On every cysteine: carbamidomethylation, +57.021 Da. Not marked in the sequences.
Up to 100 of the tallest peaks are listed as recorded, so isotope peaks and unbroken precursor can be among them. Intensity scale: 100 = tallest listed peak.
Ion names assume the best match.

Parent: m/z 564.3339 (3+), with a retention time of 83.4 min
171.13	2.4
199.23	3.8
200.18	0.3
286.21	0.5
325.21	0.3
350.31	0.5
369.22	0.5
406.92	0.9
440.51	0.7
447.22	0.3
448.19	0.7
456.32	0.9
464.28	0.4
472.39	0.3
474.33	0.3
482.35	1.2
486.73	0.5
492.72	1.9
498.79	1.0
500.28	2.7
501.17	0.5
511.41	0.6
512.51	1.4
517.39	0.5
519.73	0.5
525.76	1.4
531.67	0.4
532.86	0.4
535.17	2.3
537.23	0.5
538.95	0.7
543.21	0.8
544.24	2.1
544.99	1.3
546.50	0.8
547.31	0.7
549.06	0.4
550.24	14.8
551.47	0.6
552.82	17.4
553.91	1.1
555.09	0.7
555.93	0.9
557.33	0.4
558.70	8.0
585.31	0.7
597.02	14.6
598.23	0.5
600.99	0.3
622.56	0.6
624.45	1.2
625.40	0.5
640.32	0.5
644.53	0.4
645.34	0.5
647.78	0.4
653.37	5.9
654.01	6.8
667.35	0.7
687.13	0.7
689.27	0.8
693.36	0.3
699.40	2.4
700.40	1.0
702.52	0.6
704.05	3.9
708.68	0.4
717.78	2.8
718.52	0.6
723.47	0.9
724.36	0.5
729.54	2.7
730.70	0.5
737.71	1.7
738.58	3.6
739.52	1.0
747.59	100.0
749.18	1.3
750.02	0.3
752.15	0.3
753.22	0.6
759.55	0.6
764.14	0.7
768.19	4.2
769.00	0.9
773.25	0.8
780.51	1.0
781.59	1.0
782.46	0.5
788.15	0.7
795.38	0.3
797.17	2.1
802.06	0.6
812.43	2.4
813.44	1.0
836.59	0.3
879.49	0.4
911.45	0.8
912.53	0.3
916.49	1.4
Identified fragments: 699.40 = y6, 812.43 = y7, 653.37 = y12^2, 717.78 = y13^2, 768.19 = y14^2, 700.40 = y6+i, 813.44 = y7+i
Top candidate: [+43.0058]-ITKPALLVLNHETAK (very low)
Measured neutral mass: 1689.980 Da

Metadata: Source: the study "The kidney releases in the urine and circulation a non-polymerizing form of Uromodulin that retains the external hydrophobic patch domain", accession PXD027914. Sampled organism(s): Homo sapiens. Recorded for this sample: method: Orbitrap Fusion Lumos, trypsin digest, CID. Digest: trypsin. These are CID spectra. The fragment scans are low resolution (about ±0.5 m/z).